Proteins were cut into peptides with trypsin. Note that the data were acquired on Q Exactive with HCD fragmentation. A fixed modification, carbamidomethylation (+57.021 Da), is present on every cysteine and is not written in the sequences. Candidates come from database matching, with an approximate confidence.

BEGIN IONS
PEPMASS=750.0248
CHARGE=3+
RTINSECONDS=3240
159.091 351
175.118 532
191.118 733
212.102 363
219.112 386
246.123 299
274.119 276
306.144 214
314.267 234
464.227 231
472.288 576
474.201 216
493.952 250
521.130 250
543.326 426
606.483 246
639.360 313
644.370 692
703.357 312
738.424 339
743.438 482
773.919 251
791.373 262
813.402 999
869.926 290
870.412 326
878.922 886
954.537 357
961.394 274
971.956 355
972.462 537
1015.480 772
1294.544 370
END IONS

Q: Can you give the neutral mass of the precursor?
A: Multiplying (m/z − 1.00728) by 3 gives a neutral mass of 2247.053 Da.

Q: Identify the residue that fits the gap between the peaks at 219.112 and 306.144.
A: The two peaks differ by 87.032; this matches serine (S), residue mass 87.032.

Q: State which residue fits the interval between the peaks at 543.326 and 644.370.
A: The match is threonine (T): gap 101.044, residue mass 101.048.

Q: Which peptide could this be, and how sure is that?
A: FASWMGGDRDGNPNVTAPVTR
Estimated probability: 0.99

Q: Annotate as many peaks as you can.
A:
ion	m/z
immonium W	159.091
y1	175.118
a2	191.118
internal NP	212.102
b2	219.112
internal SW-CO	246.123
internal SW	274.119
b3	306.144
y4	472.288
y5	543.326
y6	644.370
y7	743.438
y16 2+	813.402
y17-H2O 2+	869.926
y17-NH3 2+	870.412
y17 2+	878.922
y9	954.537
y18 2+	971.956
y18 2+ iso1	972.462
y19 2+	1015.480

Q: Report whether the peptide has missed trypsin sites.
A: The enzyme failed to cut after R9, giving a count of 1.